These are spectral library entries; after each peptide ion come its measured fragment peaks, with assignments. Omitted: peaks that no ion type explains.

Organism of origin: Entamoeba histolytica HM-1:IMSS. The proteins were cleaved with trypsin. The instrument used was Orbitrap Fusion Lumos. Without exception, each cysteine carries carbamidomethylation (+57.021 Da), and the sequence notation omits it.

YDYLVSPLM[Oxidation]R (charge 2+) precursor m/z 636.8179
136.076 100 imm. Y
175.119 8 y(1)
251.102 13 a(2)
279.098 35 b(2)
442.161 25 b(3)
468.293 10 y(4)-CH4SO
515.262 4 y(4)-NH3
532.292 12 y(4)
555.244 5 b(4)
555.324 31 y(5)-CH4SO
619.322 44 y(5)
654.393 40 y(6)-CH4SO
718.390 39 y(6)
767.474 14 y(7)-CH4SO
831.472 13 y(7)
930.541 7 y(8)-CH4SO
994.531 5 y(8)
1045.568 8 y(9)-CH4SO
1109.566 5 y(9)
Chance of being right: 99%

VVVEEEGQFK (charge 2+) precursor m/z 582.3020
129.102 7 y(1)-H2O
130.086 3 y(1)-NH3
147.113 7 y(1)
171.149 100 a(2)
186.088 3 internal GQ
187.071 1 internal EG
199.144 62 b(2)
201.124 12 internal VE-CO
229.118 11 internal VE
241.082 2 internal EE-H2O
259.093 3 internal EE
276.171 2 y(2)-H2O
294.181 10 y(2)
297.119 2 internal EGQ-H2O
298.212 4 b(3)
315.130 4 internal EGQ
328.187 1 internal VVE
358.161 4 internal VEE
370.125 2 internal EEE-H2O
388.136 1 internal EEE
404.229 2 y(3)-H2O
405.212 2 y(3)-NH3
422.240 2 y(3)
444.172 3 internal EEGQ
457.230 1 internal VVEE
462.236 1 y(4)-NH3
474.227 1 y(8)-H2O++
479.261 14 y(4)
483.234 1 y(8)++
487.203 3 internal VEEE
590.295 2 y(5)-H2O
608.304 14 y(5)
719.336 6 y(6)-H2O
737.345 28 y(6)
848.375 9 y(7)-H2O
866.388 41 y(7)
947.445 3 y(8)-H2O
948.437 3 y(8)-NH3
965.456 74 y(8)
1064.526 10 y(9)
Chance of being right: 99%

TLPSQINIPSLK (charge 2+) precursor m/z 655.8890
147.113 45 y(1)
187.144 100 a(2)
197.129 10 b(2)-H2O
215.139 33 b(2)
260.196 6 y(2)
280.165 4 internal LPS-H2O
295.140 17 internal PSQ-H2O
298.175 5 internal LPS
313.151 27 internal PSQ
329.181 7 internal SQI
347.230 4 y(3)
426.233 8 internal LPSQ
426.270 6 y(4)-H2O
444.282 71 y(4)
447.772 7 y(8)-H2O++
539.814 7 y(10)-H2O++
540.316 8 y(10)-H2O++ M+1
548.821 62 y(10)++
557.367 10 y(5)
653.361 26 internal PSQINI
671.408 32 y(6)
784.493 28 y(7)
895.521 7 y(8)-NH3
912.551 18 y(8)
982.558 5 y(9)-NH3
999.584 46 y(9)
1096.634 36 y(10)
Chance of being right: 99%

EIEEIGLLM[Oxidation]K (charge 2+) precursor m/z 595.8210
129.102 75 y(1)-H2O
130.086 28 y(1)-NH3
147.113 54 y(1)
215.139 100 a(2)
225.123 27 b(2)-H2O
230.150 9 y(2)-CH4SO
243.133 18 b(2)
294.148 30 y(2)
343.235 9 y(3)-CH4SO
354.166 27 b(3)-H2O
372.177 10 b(3)
407.232 24 y(3)
483.209 7 b(4)-H2O
513.339 30 y(5)-CH4SO
520.318 7 y(4)
577.337 60 y(5)
626.423 18 y(6)-CH4SO
690.422 24 y(6)
755.466 15 y(7)-CH4SO
819.465 15 y(7)
884.508 26 y(8)-CH4SO
930.490 8 y(8)-H2O
948.506 25 y(8)
Chance of being right: 99%

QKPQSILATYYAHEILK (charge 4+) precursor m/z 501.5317
239.150 13 b(2)-H2O
240.134 23 b(2)-NH3
260.197 25 y(2)
268.166 11 internal LAT-H2O
276.150 13 b(5)-H2O++
286.177 17 internal LAT
295.141 13 internal PQS-H2O
313.149 25 internal PQS
320.195 8 y(5)++
338.146 19 internal AHE
362.183 8 internal HEI-H2O
372.167 9 internal YAH
373.282 10 y(3)
380.193 11 internal HEI
398.241 9 b(7)++
437.245 27 y(7)++
451.229 12 internal AHEI
465.245 10 b(4)-NH3
493.274 10 internal HEIL
497.275 15 p-NH3++++
518.777 43 y(8)++
551.291 17 b(5)-H2O
552.278 41 b(5)-NH3
569.302 59 b(5)
595.812 20 y(10)-H2O++
604.820 41 y(10)++
639.382 39 y(5)
647.350 12 b(11)++
661.360 21 y(11)++
664.377 13 b(6)-H2O
665.361 24 b(6)-NH3
682.384 9 b(6)
710.419 72 y(6)
873.483 100 y(7)
1036.546 40 y(8)
1137.593 17 y(9)
1208.630 12 y(10)
Chance of being right: 99%